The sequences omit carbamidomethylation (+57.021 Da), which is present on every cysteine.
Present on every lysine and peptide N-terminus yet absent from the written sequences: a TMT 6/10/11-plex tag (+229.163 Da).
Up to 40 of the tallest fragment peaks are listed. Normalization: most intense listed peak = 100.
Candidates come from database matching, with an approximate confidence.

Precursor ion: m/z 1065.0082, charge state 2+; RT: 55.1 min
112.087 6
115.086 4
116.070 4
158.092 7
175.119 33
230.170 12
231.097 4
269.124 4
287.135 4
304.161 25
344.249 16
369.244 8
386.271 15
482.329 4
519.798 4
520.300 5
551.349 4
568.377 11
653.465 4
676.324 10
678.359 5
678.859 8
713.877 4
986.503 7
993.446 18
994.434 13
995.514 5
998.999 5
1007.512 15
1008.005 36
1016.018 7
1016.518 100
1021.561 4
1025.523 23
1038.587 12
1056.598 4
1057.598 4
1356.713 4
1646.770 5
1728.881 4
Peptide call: RLS[Phospho]LGQGDSTEAATEER
Conf.: very likely
Modifications: phosphorylation on S3
Mass error: +0.8 ppm
Matched intensity: 40%
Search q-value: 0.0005
Source protein: Protein FAM83H (FAM83H, Q6ZRV2)
Location: 1001-1017
Organism: Homo sapiens
Neutral mass: 2128.002 Da
Peak annotations: {"Imm-R-NH3": 112.087, "y1-NH3": 158.092, "y1": 175.119, "tag ion": 230.170, "y2-NH3": 287.135, "y2": 304.161, "b1": 386.271, "b2-NH3": 482.329, "b8-H3PO4++": 519.798, "b3-H3PO4": 568.377, "y6": 676.324, "b11-H3PO4++": 678.359, "b11-H3PO4++ isotope": 678.859, "b12-H3PO4++": 713.877, "y9": 993.446, "precursor-H3PO4++": 1016.018, "b8-H3PO4": 1038.587}

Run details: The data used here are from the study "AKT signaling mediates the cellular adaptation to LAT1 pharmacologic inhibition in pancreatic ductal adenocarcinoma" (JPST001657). The sample was prepared from Homo sapiens. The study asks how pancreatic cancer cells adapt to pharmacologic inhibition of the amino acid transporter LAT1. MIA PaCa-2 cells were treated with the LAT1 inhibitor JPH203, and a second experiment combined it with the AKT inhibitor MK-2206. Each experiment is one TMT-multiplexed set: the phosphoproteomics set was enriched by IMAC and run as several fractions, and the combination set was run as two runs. The proteins had been digested by trypsin. For these measurements the instrument was Q Exactive.